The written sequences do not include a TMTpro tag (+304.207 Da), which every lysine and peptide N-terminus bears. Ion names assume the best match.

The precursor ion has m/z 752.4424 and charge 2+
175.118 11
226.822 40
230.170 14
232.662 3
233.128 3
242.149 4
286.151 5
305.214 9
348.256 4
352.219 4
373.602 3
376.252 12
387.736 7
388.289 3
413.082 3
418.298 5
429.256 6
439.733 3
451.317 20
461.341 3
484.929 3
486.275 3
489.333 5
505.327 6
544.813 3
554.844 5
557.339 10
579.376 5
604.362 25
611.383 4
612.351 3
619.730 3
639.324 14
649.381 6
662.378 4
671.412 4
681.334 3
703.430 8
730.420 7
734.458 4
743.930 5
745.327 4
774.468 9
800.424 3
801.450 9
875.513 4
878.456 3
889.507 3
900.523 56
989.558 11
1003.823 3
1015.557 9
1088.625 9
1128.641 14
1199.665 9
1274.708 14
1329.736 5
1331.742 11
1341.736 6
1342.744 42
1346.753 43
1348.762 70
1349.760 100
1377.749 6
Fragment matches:
175.12 → y1 +R
730.42 → y6
801.45 → y7 +A
900.52 → y8 +V
1015.56 → y9 +D
1128.64 → y10 +L
376.25 → b1 +A
489.33 → b2 +L
604.36 → b3 +D
703.43 → b4 +V
774.47 → b5 +A
875.51 → b6 +T
989.56 → b7 +N
1088.63 → b8 +V
286.15 → y2-NH3
612.35 → y5-NH3
348.26 → a1
461.34 → a2
743.93 → precursor-NH3^2+
305.21 → tag ion
Candidate peptides:
#1 ALDVATNVLQR (0.99)
Modifications: only the fixed ones
Theoretical neutral mass: 1502.8741 Da
Error: -2.6 ppm
Explained intensity: 30%
Bond coverage: 9 of 10
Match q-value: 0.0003
Order taken from the database: L9-Q10

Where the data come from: The proteins had been digested by trypsin. Note that the instrument was Orbitrap Fusion Lumos.